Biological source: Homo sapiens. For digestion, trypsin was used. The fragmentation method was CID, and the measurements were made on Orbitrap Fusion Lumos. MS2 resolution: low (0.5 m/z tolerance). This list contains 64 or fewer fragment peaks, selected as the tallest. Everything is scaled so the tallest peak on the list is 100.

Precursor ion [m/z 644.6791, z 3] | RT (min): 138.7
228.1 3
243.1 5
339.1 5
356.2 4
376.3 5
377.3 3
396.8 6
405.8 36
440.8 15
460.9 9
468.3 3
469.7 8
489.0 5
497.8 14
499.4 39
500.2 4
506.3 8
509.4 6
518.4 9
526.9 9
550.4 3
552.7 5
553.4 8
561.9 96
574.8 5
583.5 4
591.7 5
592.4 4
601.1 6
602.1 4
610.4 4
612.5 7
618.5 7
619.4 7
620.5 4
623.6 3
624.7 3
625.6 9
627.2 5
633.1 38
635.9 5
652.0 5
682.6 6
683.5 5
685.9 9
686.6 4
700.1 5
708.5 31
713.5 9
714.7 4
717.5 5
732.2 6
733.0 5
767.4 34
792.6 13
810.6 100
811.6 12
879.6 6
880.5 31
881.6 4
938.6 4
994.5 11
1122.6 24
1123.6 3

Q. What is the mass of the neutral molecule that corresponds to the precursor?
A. Neutral mass = 3 × (m/z − 1.00728) = 1931.015 Da.

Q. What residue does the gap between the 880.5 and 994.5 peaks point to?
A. The observed gap, 114.0, agrees with the residue mass of asparagine (N), 114.0.

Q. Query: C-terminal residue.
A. The residue is arginine (R).

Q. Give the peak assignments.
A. 499.4 y4; 612.5 y5 +L; 713.5 y6 +T; 810.6 y7 +P; 405.8 y7++; 938.6 y8 +Q; 469.7 y8++; 526.9 y9++ +N; 583.5 y10++ +L; 767.4 b4; 880.5 b5 +L; 440.8 b5++; 994.5 b6 +N; 497.8 b6++; 1122.6 b7 +Q; 561.9 b7++; 717.5 b10++ +PTL; 879.6 b13++ +PNI; 792.6 y7-H2O; 460.9 y8-H2O++; 708.5 b10-H2O++; 509.4 a2; 500.2 y4 isotope; 714.7 y6 isotope; 811.6 y7 isotope; 881.6 b5 isotope; 1123.6 b7 isotope

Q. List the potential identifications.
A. (tmt)-FC(cam)TELNQPTLPNIR, almost certain, 99%

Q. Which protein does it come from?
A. Endonuclease/exonuclease/phosphatase family domain-containing protein 1 (EEPD1, Q7L9B9), residues 311 to 324.

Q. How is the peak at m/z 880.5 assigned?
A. That peak, m/z 880.5, is b5: the first 5 residues (FCTEL), charge 1+.

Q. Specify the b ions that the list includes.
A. b4, b5, b6, b7, b10 and b13.